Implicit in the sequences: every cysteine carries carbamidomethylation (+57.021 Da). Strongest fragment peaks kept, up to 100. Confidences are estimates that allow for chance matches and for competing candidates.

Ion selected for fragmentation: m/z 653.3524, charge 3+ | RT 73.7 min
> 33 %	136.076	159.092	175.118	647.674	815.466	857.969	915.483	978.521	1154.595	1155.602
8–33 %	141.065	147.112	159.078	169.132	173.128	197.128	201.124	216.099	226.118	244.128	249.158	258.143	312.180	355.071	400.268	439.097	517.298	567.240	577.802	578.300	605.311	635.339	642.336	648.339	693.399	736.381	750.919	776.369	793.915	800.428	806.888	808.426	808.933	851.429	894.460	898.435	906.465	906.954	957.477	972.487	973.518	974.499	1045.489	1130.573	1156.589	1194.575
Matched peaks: 147.112 y1 +K | 400.268 y3 +RP | 693.399 y11(2+) | 750.919 y12(2+) +D | 808.426 y13(2+) +D | 857.969 y14(2+) +V | 915.483 y15(2+) +D | 244.128 b2 +KD | 906.465 b15(2+) | 906.954 y15-NH3(2+) | 226.118 b2-H2O | 1155.602 b10-H2O | 1156.589 b10-NH3 | 578.300 b10-H2O(2+) | 647.674 parent-NH3(3+) | 808.933 y13(2+) M+1
Candidate peptides:
1. KDVDDLIVQFRNDRPK [90%]
PTMs: none
Chemical formula: C85H140N26O27
Error: -1.4 ppm
Share of listed intensity explained: 38%
Bond coverage: 7 of 15
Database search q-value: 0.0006
Protein: Hydrolase (BATR1942_03085, A0ABN3Z6U3)
Location: 140-155
Neutral mass: 1957.035 Da

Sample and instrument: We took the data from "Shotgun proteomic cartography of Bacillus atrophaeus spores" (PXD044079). The specimen is from Bacillus atrophaeus ATCC 9372. Protein digestion was performed with trypsin. The measurements were made on Q Exactive HF.